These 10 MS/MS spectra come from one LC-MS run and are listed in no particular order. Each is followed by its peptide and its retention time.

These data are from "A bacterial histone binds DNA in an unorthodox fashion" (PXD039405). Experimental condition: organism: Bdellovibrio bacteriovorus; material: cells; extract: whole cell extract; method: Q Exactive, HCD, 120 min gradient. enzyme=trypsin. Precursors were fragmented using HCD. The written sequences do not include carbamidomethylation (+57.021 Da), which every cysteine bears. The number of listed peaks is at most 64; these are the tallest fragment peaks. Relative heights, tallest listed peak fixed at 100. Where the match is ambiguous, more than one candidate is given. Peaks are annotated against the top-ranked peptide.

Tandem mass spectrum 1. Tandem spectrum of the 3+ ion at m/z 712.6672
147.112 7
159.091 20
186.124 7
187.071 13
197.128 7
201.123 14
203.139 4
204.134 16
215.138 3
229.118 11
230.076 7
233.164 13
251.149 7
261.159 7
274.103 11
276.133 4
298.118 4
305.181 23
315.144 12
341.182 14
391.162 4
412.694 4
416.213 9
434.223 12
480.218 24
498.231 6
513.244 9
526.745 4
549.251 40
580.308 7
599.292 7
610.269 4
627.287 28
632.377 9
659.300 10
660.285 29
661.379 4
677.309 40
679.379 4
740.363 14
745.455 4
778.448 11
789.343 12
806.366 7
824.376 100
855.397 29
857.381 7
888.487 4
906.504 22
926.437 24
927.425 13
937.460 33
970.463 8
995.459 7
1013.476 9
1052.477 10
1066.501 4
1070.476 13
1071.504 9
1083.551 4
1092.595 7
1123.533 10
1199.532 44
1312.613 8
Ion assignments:
- y1, 147.112
- y2, 204.134
- y3, 305.181
- y4, 434.223
- y5, 549.251
- y6, 677.309
- y7, 824.376
- y7(2+), 412.694
- y8, 937.460
- y9, 1066.501
- y10, 1123.533
- b2, 230.076
- b4, 480.218
- b5, 627.287
- b6, 740.363
- b7, 855.397
- b8, 926.437
- b9, 1013.476
- b10, 1070.476
- b11, 1199.532
- b12, 1312.613
- y2-18, 186.124
- y4-18, 416.213
- y6-18, 659.300
- y6-17, 660.285
- y7-18, 806.366
- b9-18(2+), 498.231
- b10-18, 1052.477
- b10-18(2+), 526.745
- a5, 599.292
- int. DA, 187.071
- int. DI-28, 201.123
- int. DI, 229.118
- int. FL-28, 233.164
- int. IH, 251.149
- int. FL, 261.159
- int. DAS, 274.103
- int. FQ, 276.133
- int. FQD, 391.162
- int. DIHF, 513.244
Best candidate: NDIHFLDASGELFQDETGK
Posterior probability: 99%
tR = 122.0 min

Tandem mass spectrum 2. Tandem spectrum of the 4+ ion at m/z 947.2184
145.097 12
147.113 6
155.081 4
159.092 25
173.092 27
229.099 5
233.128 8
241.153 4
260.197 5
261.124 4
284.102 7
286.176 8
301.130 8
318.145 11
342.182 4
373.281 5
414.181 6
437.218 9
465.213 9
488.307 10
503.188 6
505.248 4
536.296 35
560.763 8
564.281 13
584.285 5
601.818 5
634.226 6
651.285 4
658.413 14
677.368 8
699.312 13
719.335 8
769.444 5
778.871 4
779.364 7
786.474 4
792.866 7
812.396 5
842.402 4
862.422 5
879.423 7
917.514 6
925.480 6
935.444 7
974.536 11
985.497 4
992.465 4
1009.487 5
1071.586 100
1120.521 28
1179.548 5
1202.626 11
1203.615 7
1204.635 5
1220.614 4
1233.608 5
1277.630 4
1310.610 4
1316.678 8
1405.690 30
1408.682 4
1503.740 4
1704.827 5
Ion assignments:
- y1, 147.113
- y2, 260.197
- y3, 373.281
- y4, 488.307
- y6, 658.413
- y7, 786.474
- y8, 917.514
- y9, 974.536
- y10, 1071.586
- y10(2+), 536.296
- y11, 1202.626
- y11(2+), 601.818
- y12, 1316.678
- y15, 1704.827
- b2, 173.092
- b3, 286.176
- b12, 1220.614
- b13, 1277.630
- b14, 1405.690
- b18(2+), 935.444
- y7-17, 769.444
- b2-18, 155.081
- a2, 145.097
- int. PM, 229.099
- int. PY-28, 233.128
- int. PY, 261.124
- int. WN, 301.130
- int. PYG, 318.145
- int. PGMQ, 414.181
- int. PYGF, 465.213
- int. SDWN, 503.188
- int. PYGFV, 564.281
- int. PGMQGI, 584.285
- int. PYGFVI, 677.368
- imm W, 159.092
Best candidate: TALPMIQAAHDAGQPYGFVISDWNMPGMQGIDLLK
Posterior probability: 99%
tR = 137.8 min

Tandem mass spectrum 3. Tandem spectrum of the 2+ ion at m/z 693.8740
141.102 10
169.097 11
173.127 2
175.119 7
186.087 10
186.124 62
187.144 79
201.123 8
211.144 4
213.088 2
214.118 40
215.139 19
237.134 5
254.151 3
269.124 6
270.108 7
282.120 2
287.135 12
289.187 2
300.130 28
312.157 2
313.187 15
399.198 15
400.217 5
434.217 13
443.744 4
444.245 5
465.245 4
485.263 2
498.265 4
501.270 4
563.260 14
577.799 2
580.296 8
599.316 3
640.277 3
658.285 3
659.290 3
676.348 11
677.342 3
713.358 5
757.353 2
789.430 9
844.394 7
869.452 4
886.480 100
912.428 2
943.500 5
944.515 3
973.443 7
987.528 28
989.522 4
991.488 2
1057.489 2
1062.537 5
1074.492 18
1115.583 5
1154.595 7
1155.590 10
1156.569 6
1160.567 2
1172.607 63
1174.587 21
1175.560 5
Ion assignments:
- y1, 175.119
- y3, 434.217
- y4, 563.260
- y5, 676.348
- y6, 789.430
- y7, 886.480
- y7(2+), 443.744
- y8, 987.528
- y9, 1115.583
- y10, 1172.607
- b2, 215.139
- b4, 400.217
- b5, 501.270
- y7-17, 869.452
- y8-18(2+), 485.263
- y10-18, 1154.595
- y10-17, 1155.590
- y10-18(2+), 577.799
- b3-18, 254.151
- a2, 187.144
- int. GQ, 186.087
- int. PL, 211.144
- int. GQT-18, 269.124
- int. GQT, 287.135
- y7(2+)+i, 444.245
Best candidate: TIGQTPLIEMQR
Posterior probability: 99%
Apparently also in the isolation window: NVVTEMNTVVHGS (2+, m/z 693.84): b2 214.118, y3 300.130, b3 313.187, y4 399.198, y5 498.265, y6 599.316, y7 713.358, y8 844.394, y9 973.443, y10 1074.492
tR = 93.9 min

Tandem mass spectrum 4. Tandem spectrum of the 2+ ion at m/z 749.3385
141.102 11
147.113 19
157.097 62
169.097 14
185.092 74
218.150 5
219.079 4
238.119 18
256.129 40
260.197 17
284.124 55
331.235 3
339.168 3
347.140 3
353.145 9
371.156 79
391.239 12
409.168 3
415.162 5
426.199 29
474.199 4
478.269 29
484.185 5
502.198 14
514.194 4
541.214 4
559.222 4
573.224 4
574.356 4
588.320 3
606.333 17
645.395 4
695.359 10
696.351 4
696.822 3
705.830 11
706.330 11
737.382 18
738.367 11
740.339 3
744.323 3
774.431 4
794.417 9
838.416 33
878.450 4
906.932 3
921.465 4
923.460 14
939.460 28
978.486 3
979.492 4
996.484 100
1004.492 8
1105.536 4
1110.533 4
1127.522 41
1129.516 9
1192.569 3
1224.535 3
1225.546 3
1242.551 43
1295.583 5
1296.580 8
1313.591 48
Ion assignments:
- y1, 147.113
- y2, 260.197
- y3, 391.239
- y4, 478.269
- y5, 606.333
- y7, 838.416
- y8, 939.460
- y9, 996.484
- y10, 1127.522
- y11, 1242.551
- y12, 1313.591
- y13(2+), 705.830
- b2, 185.092
- b3, 256.129
- b4, 371.156
- b5, 502.198
- b6, 559.222
- y5-18, 588.320
- y11-18, 1224.535
- y12-18, 1295.583
- y13-18(2+), 696.822
- b3-18, 238.119
- b4-18, 353.145
- b5-18, 484.185
- a2, 157.097
- a5, 474.199
- prec-18(2+), 740.339
- int. PA-28, 141.102
- int. PA, 169.097
- int. SM, 219.079
- int. PAD, 284.124
- int. MQS, 347.140
- int. PADM, 415.162
- y13(2+)+i, 706.330
- y11-18+i, 1225.546
- y12-18+i, 1296.580
Best candidate: SPADMGTTMQSMLK
Posterior probability: 99%
tR = 106.0 min

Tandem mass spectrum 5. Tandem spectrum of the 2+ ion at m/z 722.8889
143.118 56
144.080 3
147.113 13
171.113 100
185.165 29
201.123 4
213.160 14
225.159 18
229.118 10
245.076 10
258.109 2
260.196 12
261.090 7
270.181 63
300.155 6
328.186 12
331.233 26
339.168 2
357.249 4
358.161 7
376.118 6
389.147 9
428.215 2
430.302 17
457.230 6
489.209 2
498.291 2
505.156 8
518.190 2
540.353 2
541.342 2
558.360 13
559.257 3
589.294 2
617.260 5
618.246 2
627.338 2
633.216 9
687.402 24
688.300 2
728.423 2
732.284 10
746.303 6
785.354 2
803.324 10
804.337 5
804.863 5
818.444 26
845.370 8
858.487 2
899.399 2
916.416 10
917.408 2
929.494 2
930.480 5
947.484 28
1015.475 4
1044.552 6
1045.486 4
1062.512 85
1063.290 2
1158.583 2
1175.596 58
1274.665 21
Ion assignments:
- y1, 147.113
- y2, 260.196
- y3, 331.233
- y4, 430.302
- y5, 558.360
- y6, 687.402
- y7, 818.444
- y8, 947.484
- y9, 1062.512
- y10, 1175.596
- y11, 1274.665
- b2, 171.113
- b3, 270.181
- b5, 498.291
- b6, 627.338
- b9, 1015.475
- y9-17, 1045.486
- a2, 143.118
- int. VL-28, 185.165
- int. LD-28, 201.123
- int. VL, 213.160
- int. LD, 229.118
- int. DE, 245.076
- int. EQ, 258.109
- int. EM, 261.090
- int. VLD, 328.186
- int. LDE, 358.161
- int. DEM, 376.118
- int. MEQ, 389.147
- int. EQVA, 428.215
- int. VLDE, 457.230
- int. DEME, 505.156
- int. EMEQ, 518.190
Best candidate: AVVLDEMEQVALK
Posterior probability: 99%
tR = 121.3 min

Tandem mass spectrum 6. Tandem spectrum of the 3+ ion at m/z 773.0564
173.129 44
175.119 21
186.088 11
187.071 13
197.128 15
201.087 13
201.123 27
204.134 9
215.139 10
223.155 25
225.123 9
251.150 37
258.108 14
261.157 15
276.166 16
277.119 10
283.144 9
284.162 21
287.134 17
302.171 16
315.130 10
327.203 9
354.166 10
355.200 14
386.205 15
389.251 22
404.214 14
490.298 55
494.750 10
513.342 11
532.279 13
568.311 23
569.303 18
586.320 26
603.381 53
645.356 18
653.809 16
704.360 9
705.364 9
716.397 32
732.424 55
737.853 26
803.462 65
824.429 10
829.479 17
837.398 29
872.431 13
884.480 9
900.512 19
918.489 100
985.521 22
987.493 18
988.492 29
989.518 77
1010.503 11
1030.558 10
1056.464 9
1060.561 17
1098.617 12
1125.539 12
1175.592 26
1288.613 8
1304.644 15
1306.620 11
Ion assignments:
- y1, 175.119
- y2, 276.166
- y3, 389.251
- y4, 490.298
- y5, 603.381
- y6, 732.424
- y7, 803.462
- y8, 918.489
- y9, 989.518
- y10, 1060.561
- y11, 1175.592
- b2, 201.123
- b3, 302.171
- b6, 586.320
- b9, 884.480
- b3-18, 284.162
- b4-18, 355.200
- b6-18, 568.311
- b11-17, 1125.539
- a2, 173.129
- int. AN, 186.088
- int. DA, 187.071
- int. IT-18, 197.128
- int. AE, 201.087
- int. IT, 215.139
- int. DAA, 258.108
- int. TAN, 287.134
- int. NAE, 315.130
- int. NVI, 327.203
- int. TANV, 386.205
Best candidate: SITANVINAEEDAADAELTLTR
Posterior probability: 99%
tR = 128.7 min

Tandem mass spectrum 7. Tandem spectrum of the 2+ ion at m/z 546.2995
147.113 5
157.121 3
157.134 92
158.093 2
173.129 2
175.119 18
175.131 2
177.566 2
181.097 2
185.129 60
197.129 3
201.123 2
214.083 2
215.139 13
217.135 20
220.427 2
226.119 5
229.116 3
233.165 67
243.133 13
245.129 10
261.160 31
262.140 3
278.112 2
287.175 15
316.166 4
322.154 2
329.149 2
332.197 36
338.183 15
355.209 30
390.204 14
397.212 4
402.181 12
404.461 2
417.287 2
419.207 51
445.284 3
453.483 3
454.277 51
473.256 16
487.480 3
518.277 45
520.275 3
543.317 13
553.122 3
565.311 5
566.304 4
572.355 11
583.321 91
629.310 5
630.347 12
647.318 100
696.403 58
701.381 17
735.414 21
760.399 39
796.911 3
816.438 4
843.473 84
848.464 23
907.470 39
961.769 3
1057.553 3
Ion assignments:
- y1, 175.119
- y2, 322.154
- y3, 419.207
- y4, 518.277
- y5, 647.318
- y6, 760.399
- y7, 907.470
- b2, 185.129
- b3, 332.197
- b4, 445.284
- y1-17, 158.093
- y3-64, 355.209
- y3-17, 402.181
- y4-64, 454.277
- y5-64, 583.321
- y5-18, 629.310
- y6-64, 696.403
- y7-64, 843.473
- a2, 157.134
- a4, 417.287
- int. VP, 197.129
- int. EV-28, 201.123
- int. LE-28, 215.139
- int. EV, 229.116
- int. IF-28, 233.165
- int. LE, 243.133
- int. IF, 261.160
- int. FLE, 390.204
Best candidate: AIFLEVPM[Oxidation]R
Posterior probability: 99%
tR = 102.4 min

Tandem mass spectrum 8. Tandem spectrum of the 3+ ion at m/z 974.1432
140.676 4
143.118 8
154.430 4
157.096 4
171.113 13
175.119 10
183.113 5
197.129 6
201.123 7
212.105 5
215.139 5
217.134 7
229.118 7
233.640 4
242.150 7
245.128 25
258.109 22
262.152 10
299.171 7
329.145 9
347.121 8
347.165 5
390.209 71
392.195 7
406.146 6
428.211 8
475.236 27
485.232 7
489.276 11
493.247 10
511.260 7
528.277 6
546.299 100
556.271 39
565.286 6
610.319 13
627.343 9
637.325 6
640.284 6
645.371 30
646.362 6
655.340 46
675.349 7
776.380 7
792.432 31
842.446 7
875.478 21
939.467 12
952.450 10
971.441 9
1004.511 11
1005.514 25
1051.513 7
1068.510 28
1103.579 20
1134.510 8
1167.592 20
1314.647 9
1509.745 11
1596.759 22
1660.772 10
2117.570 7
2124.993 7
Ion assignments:
- y1, 175.119
- y2, 262.152
- y4, 390.209
- y5, 489.276
- y6, 546.299
- y7, 645.371
- y8, 792.432
- y9, 939.467
- y10, 1068.510
- y11, 1167.592
- y12, 1314.647
- y16, 1660.772
- b2, 171.113
- b3, 242.150
- b4, 299.171
- b5, 428.211
- b7, 556.271
- b8, 655.340
- y2-17, 245.128
- y9-64, 875.478
- y10-64, 1004.511
- y11-64, 1103.579
- y16-64, 1596.759
- b8-18, 637.325
- a2, 143.118
- a7, 528.277
- a8, 627.343
- int. GV, 157.096
- int. IS-18, 183.113
- int. VP, 197.129
- int. IS, 201.123
- int. TI, 215.139
- int. VE, 229.118
- int. AGE, 258.109
- int. AGEA, 329.145
- int. SGSD, 347.121
- int. PFF, 392.195
- int. PFFT, 493.247
Best candidate: AVAGEAGVPFFTISGSDFVEM[Oxidation]FVGVGASR
Posterior probability: 99%
tR = 143.2 min

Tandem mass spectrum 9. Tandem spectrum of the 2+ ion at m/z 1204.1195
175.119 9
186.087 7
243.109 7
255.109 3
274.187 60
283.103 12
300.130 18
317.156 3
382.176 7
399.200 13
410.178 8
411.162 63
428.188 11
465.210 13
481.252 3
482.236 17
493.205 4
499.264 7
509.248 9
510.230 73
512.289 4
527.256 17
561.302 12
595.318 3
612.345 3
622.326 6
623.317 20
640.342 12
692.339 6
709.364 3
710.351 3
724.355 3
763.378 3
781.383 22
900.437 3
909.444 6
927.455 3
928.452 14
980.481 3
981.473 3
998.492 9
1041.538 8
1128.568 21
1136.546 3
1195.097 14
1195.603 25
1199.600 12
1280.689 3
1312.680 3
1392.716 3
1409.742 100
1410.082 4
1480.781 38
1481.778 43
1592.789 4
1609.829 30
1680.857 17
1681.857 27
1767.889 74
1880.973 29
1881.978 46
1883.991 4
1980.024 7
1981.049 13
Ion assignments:
- y1, 175.119
- y2, 274.187
- y5, 561.302
- y6, 724.355
- y7, 781.383
- y8, 928.452
- y9, 1041.538
- y10, 1128.568
- y11, 1199.600
- y12, 1312.680
- y13, 1409.742
- y14, 1480.781
- y15, 1609.829
- y16, 1680.857
- y17, 1767.889
- y18, 1880.973
- b2, 186.087
- b3, 243.109
- b4, 300.130
- b5, 428.188
- b6, 527.256
- b7, 640.342
- b10, 927.455
- b11, 998.492
- y7-18, 763.378
- y13-17, 1392.716
- y15-17, 1592.789
- b4-17, 283.103
- b5-18, 410.178
- b5-17, 411.162
- b6-18, 509.248
- b6-17, 510.230
- b7-18, 622.326
- b7-17, 623.317
- b8-18, 709.364
- b8-17, 710.351
- b10-18, 909.444
- b11-18, 980.481
- a6, 499.264
- a7, 612.345
- prec-17(2+), 1195.603
- y14+i, 1481.778
- y16+i, 1681.857
- y18+i, 1881.978
Best candidate: QGGGQVISAEAPLASLFGYATDVR
Posterior probability: 99%
tR = 136.5 min

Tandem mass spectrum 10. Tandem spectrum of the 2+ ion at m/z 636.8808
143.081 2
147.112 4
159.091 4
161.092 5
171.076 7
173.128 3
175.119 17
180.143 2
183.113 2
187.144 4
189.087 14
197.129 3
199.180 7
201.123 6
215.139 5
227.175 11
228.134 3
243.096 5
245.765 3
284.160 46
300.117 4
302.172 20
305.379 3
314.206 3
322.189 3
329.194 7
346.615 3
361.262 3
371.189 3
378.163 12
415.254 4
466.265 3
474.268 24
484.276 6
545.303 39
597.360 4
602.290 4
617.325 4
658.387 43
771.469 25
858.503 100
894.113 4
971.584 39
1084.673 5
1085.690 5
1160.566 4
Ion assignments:
- y1, 175.119
- y4, 474.268
- y5, 545.303
- y6, 658.387
- y7, 771.469
- y8, 858.503
- y9, 971.584
- y10, 1084.673
- b2, 189.087
- b3, 302.172
- b4, 415.254
- b2-18, 171.076
- b3-18, 284.160
- b5-18, 484.276
- b6-18, 597.360
- a2, 161.092
- int. LS-28, 173.128
- int. LS-18, 183.113
- int. TL-28, 187.144
- int. TL-18, 197.129
- int. LL-28, 199.180
- int. LS, 201.123
- int. TL, 215.139
- int. LL, 227.175
- int. LLS, 314.206
- int. AGLE, 371.189
Best candidate: STLLSILAGLER
Posterior probability: 90%
Also possible: STLLSLLAGLER, probability 10%
tR = 136.5 min